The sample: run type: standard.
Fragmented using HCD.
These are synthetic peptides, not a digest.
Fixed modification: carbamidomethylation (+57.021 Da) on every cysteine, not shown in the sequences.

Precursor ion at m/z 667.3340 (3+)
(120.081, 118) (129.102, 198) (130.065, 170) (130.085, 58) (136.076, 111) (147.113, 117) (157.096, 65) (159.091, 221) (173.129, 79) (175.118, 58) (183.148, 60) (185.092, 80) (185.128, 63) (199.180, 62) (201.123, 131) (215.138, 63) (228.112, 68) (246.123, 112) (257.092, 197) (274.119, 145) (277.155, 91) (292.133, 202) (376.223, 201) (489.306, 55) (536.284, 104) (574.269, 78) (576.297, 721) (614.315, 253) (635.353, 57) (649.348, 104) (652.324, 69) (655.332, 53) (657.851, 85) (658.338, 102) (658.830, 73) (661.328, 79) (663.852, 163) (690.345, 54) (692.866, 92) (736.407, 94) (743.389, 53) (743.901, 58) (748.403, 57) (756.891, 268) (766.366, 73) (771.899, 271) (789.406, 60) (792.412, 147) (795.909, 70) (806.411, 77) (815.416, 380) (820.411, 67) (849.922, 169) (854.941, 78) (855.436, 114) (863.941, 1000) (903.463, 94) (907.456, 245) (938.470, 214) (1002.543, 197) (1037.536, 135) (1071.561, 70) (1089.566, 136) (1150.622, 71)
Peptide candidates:
- WSPSGTSFLVSDQSRFAK: secure
Mods: none | Calculated mass: 1998.9799 Da | Precursor mass error: +0.1 ppm | Matched intensity: 55% | Bond coverage: 12 of 17
Fragment assignments:
863.941,y16²⁺
576.297,y16³⁺
815.416,y15²⁺
771.899,y14²⁺
907.456,y17²⁺
159.091,W immonium
938.470,y8
129.102,y1-H2O
274.119,b2
1037.536,y9
201.123,y2-NH3
120.081,F immonium
147.113,y1
855.436,y16-NH3²⁺
246.123,a2
649.348,y11²⁺
736.407,y6
692.866,y12²⁺
185.092,internal SP
661.328,prec-H2O³⁺
854.941,y16-H2O²⁺
806.411,y15-H2O²⁺
1150.622,y10
157.096,internal SP-CO
130.085,y1-NH3
743.389,y13²⁺